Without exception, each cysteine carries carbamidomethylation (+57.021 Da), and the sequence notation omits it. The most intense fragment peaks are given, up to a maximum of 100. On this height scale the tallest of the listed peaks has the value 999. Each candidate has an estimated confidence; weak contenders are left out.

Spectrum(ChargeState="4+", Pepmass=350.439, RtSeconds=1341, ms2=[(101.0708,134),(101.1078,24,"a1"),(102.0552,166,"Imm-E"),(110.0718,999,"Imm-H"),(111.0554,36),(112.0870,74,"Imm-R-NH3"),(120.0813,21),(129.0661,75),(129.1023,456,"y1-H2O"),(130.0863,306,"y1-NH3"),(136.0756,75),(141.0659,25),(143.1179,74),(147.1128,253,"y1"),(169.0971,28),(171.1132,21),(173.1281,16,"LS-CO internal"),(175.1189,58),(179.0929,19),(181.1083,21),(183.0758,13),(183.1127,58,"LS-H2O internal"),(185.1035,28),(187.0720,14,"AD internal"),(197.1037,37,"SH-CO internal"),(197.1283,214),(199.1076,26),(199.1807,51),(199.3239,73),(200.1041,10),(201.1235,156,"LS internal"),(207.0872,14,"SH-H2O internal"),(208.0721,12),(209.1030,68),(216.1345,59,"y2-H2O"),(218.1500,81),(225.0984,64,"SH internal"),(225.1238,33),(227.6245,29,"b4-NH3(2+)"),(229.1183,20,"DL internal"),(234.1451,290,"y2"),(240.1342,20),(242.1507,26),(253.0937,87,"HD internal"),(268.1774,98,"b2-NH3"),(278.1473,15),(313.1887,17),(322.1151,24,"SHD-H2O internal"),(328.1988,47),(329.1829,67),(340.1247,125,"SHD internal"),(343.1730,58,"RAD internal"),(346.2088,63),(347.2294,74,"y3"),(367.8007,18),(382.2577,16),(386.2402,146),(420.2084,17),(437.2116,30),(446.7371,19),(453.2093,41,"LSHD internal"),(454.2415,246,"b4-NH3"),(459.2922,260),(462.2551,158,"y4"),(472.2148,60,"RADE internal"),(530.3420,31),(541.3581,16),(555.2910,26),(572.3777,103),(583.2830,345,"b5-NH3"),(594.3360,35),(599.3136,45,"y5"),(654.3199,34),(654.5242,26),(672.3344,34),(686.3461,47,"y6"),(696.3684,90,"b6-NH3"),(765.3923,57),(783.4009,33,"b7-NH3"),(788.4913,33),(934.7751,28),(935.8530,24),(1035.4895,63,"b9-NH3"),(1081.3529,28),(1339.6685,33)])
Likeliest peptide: KRADELSHDLSK
Chance of being right: 0.99
PTMs: none | Formula: C58H99N19O21 | Protein: LTD domain-containing protein (A0A5K4FFR4) | Protein positions: 316-327 | Stretches of unproven order: K1-L6

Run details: The origin of the sample is Schistosoma mansoni. Sample details: material: esophageal fragment; time: adult, 45 days after mouse infection. Cleavage enzyme: trypsin.